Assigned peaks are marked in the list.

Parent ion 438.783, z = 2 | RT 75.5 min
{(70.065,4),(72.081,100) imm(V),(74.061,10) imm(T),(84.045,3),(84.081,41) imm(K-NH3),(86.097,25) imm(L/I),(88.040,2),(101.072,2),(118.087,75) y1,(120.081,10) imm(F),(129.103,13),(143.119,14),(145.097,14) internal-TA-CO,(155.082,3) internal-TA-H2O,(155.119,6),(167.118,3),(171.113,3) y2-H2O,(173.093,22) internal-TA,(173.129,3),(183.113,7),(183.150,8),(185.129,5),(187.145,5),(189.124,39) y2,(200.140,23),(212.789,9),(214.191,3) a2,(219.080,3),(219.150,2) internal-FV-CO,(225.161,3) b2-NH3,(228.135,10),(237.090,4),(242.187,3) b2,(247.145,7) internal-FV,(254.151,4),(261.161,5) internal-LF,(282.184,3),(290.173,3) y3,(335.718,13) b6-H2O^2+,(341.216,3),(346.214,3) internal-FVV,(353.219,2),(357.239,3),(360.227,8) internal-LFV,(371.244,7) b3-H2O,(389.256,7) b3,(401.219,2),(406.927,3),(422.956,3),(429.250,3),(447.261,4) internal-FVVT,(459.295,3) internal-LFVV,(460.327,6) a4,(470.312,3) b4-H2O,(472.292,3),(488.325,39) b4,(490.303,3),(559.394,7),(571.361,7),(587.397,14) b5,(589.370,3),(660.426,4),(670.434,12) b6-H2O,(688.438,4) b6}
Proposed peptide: KLFVVTAV, 99%
Explained intensity: 73%
Cleavages seen: 6 of 7
Observed mass: 875.551 Da

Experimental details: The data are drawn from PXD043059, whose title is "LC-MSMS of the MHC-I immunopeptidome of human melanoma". Sample from Homo sapiens. Experimental condition: extract: MHC class I immunoprecipitated peptides. Protease digestion: not performed. Tandem mass spectra were obtained on orbitrap.